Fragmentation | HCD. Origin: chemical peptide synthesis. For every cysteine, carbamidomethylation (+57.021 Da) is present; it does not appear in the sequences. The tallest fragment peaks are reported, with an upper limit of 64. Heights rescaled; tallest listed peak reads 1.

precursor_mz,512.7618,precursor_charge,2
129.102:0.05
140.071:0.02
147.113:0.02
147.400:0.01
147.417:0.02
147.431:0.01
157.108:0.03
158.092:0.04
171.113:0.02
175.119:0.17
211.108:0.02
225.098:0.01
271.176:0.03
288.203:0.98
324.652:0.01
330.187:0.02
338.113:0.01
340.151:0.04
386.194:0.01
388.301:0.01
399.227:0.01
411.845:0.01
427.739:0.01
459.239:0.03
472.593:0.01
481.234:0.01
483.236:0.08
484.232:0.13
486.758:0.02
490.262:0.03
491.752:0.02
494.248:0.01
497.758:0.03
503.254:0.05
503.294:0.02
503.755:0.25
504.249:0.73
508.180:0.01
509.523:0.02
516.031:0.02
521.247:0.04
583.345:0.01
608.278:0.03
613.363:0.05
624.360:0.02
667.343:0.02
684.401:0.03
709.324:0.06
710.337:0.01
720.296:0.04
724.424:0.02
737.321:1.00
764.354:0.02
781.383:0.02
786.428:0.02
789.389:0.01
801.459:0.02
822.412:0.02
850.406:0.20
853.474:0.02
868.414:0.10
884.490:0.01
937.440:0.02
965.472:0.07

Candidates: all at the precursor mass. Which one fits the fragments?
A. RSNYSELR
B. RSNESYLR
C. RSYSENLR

Choice A (RSNYSELR).

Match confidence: 0.99
Peak labels:
m/z 157.108: y(1)-H2O
m/z 158.092: y(1)-NH3
m/z 175.119: y(1)
m/z 271.176: y(2)-NH3
m/z 288.203: y(2)
m/z 330.187: a(3)
m/z 503.755: precursor-H2O++
m/z 504.249: precursor-NH3++
m/z 521.247: b(4)
m/z 608.278: b(5)
m/z 667.343: y(5)
m/z 709.324: a(6)
m/z 720.296: b(6)-NH3
m/z 737.321: b(6)
m/z 764.354: y(6)-NH3
m/z 781.383: y(6)
m/z 822.412: a(7)
m/z 850.406: b(7)
m/z 868.414: y(7)